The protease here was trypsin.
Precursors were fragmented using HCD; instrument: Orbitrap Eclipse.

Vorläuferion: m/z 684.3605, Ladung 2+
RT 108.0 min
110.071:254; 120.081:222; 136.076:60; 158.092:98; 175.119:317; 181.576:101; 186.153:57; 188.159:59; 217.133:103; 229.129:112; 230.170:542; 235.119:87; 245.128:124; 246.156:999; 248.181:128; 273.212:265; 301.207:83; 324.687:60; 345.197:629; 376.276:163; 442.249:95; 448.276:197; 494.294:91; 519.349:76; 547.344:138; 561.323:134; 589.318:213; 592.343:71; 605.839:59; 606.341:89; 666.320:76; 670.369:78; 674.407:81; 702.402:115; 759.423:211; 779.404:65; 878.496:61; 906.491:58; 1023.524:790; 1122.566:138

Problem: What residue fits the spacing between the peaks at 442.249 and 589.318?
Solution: The gap is 147.069, which matches phenylalanine (F), residue mass 147.068.

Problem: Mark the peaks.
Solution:
y(2) 246.16
y(9) 1023.52
b(1) 345.20
cleaved tag 230.17
y(1) 175.12
F immonium 120.08
b(3) 589.32
b(5) 759.42
b(8) 1122.57
a(3) 561.32
int PF 245.13
b(4) 702.40
y(2)-NH3 229.13
int PF-CO 217.13
y(1)-NH3 158.09
b(2) 442.25
a(4) 674.41
y(6) 666.32
y(7) 779.40
a(6) 878.50
b(6) 906.49

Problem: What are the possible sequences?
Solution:
1. [+229.1629]-DPFLGFTDAR - high, 99%